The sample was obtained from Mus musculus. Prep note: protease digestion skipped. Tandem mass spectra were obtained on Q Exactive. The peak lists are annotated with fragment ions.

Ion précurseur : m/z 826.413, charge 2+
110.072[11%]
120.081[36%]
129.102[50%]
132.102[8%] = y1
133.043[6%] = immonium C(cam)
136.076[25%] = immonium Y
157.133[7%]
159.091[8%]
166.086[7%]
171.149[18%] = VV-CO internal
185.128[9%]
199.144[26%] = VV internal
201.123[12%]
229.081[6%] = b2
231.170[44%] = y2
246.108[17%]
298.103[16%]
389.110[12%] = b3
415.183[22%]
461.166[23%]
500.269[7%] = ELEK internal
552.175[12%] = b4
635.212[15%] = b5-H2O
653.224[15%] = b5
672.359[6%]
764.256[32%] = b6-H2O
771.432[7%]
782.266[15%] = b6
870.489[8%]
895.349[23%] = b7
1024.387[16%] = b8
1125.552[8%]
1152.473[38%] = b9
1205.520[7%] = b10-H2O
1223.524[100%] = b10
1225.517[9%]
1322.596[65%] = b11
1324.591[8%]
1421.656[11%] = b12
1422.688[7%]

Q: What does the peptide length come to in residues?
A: It has 14 residues.

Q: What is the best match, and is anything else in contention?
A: (+42.01)-ADC(+57.02)YTELEKAVVVL (99%)

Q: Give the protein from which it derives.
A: Protein S100-A16 (S100a16, Q9D708), residues 2 to 15.

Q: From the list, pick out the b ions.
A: b2, b3, b4, b5, b6, b7, b8, b9, b10, b11 and b12.

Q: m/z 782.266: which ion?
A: m/z 782.266 is identified as b6, representing the first 6 residues (ADCYTE), charge 1+.